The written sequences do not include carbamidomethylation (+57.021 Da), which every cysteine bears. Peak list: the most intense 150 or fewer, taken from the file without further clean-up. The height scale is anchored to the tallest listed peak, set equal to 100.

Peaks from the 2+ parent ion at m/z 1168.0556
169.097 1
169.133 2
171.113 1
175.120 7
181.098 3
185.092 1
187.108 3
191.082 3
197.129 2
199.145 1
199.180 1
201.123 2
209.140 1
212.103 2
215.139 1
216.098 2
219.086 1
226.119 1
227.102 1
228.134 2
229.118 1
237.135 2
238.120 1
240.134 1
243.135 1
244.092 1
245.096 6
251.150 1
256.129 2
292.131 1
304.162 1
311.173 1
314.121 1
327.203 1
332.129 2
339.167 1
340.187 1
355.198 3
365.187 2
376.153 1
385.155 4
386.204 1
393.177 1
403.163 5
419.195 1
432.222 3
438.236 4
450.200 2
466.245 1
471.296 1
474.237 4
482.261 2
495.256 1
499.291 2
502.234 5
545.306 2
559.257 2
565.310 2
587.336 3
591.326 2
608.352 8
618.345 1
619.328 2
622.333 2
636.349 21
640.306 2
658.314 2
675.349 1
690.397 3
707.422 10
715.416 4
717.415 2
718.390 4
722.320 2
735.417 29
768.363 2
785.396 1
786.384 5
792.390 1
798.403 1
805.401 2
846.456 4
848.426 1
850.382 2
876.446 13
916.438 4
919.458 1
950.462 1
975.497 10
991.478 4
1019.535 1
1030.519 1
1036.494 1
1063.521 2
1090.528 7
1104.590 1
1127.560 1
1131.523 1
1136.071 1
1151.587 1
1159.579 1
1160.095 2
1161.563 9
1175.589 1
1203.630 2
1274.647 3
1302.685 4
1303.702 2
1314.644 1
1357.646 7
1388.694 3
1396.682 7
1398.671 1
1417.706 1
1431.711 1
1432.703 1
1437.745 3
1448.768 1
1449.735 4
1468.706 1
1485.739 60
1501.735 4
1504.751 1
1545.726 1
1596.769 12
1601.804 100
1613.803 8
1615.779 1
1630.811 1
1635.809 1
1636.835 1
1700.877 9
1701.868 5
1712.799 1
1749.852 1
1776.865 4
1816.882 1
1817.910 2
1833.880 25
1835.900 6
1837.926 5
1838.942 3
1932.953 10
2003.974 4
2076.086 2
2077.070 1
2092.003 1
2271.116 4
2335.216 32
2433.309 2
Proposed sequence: M(+15.99)PSAVGYQPNLADEMGLLQER (0.99)
Chemical formula: C99H159N27O34S2
Explained intensity: 36%
Protein match: ATP synthase subunit beta (atpD, A0ABY3YZ45)
Protein positions: 279-299
Protein's organism: Streptomyces rimosus
Precursor neutral mass: 2334.097 Da
Peak assignments:
ion	m/z
y1	175.120
b2-64	181.098
internal AVG	228.134
internal PSA-18	238.120
b2	245.096
internal PSA	256.129
y2	304.162
b3-18	314.121
b3	332.129
b4-64	339.167
internal PSAV	355.198
b4-18	385.155
b4	403.163
y3	432.222
b5-64	438.236
a5	474.237
b6-64	495.256
b5	502.234
y4	545.306
b6	559.257
y6	715.416
b7	722.320
b8-64	786.384
y14-18^2	798.403
y7	846.456
b8	850.382
y8	975.497
y9	1090.528
y10	1161.563
y11	1274.647
y12	1388.694
y13-17	1468.706
y13	1485.739
y14-17	1596.769
y14	1613.803
y15	1776.865
y16	1833.880
y17	1932.953

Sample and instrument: Biological source: Streptomyces rimosus subsp. rimosus. Recorded for this sample: material: cells. Protein digestion was performed with trypsin. For these measurements the instrument was Q Exactive HF. These are deconvoluted peaks, so an ion of higher charge, the precursor included, can appear at its 1+ m/z.